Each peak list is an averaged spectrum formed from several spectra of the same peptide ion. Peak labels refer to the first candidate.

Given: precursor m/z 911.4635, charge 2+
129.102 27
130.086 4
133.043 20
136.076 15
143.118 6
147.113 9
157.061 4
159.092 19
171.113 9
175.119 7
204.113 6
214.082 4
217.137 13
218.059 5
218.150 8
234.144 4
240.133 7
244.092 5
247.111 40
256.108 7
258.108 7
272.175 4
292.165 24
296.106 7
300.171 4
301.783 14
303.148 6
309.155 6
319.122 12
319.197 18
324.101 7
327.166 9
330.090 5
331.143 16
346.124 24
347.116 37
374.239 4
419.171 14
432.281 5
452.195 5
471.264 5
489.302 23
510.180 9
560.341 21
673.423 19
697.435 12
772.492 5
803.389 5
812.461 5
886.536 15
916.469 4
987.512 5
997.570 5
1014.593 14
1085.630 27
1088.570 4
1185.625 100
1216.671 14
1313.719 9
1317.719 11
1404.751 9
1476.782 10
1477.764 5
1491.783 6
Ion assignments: 147.113 -> y1 +K, 218.150 -> y2 +A, 319.197 -> y3 +T, 432.281 -> y4 +L, 489.302 -> y5 +G, 560.341 -> y6 +A, 673.423 -> y7 +L, 772.492 -> y8 +V, 886.536 -> y9 +N, 1014.593 -> y10 +Q, 1085.630 -> y11 +A, 1216.671 -> y12 +M, 1317.719 -> y13 +T, 1404.751 -> y14 +S, 1491.783 -> y15 +S, 171.113 -> b2 +IG, 331.143 -> b3 +C(cam), 129.102 -> y1-H2O, 130.086 -> y1-NH3, 997.570 -> y10-NH3, 143.118 -> a2, 303.148 -> a3, 133.043 -> immonium C(cam)
Putative IDs:
* IGC(cam)SSTMAQNVLAGLTAK (secure, 99%)
PTMs: carbamidomethylation on C3
Monoisotopic mass: 1820.9125 Da
Matched intensity: 38%
Bonds covered: 16 of 17
Taxon: Escherichia coli
Residues whose order the peaks leave open: I1-G2

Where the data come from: Sample organism: Escherichia coli. Fragmentation mode: HCD.